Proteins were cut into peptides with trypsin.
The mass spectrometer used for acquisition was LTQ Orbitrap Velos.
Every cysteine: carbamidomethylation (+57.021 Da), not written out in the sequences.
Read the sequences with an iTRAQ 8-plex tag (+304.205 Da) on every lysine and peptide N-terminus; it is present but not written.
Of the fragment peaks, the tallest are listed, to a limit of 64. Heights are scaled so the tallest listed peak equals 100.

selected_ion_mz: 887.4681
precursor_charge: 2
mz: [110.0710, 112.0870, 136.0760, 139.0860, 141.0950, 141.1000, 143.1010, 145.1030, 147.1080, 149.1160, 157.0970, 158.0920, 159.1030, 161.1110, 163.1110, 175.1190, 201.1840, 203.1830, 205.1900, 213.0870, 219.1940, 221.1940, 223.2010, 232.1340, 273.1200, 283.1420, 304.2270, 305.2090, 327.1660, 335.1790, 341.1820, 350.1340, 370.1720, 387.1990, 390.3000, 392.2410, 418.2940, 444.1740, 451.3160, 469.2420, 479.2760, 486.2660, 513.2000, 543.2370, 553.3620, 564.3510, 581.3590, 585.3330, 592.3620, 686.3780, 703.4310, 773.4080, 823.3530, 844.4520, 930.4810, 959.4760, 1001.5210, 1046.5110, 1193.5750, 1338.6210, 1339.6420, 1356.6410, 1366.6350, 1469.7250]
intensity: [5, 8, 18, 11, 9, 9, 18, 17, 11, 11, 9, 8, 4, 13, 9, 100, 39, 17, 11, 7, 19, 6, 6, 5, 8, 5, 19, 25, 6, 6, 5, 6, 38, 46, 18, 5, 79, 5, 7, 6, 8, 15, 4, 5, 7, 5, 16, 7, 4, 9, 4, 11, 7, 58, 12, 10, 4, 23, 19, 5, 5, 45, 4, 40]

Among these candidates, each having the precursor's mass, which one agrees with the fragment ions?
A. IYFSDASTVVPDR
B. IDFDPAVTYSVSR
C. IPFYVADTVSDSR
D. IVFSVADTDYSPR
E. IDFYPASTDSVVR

Candidate A: IYFSDASTVVPDR. Ion types: b and y; matched: 15 for A, 3 for B, 3 for C, 3 for D and 3 for E.

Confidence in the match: 99%
Fragment annotation: y1 = 175.1190, b1 = 418.2940, y8 = 844.4520, y3 = 387.1990, y12 = 1356.6410, y3-17 = 370.1720, tag ion = 305.2090, y10 = 1046.5110, y11 = 1193.5750, imm(Y) = 136.0760, a1 = 390.3000, b2 = 581.3590, y4 = 486.2660, b5 = 930.4810, y7 = 773.4080, y9 = 959.4760, y6 = 686.3780, y1-17 = 158.0920, imm(R-17) = 112.0870, y2-17 = 273.1200, a2 = 553.3620, internal-PD = 213.0870, y5 = 585.3330, y6-17(2+) = 335.1790, internal-FSD = 350.1340, y4-17 = 469.2420, y12-18 = 1338.6210, internal-YFSD = 513.2000, b6 = 1001.5210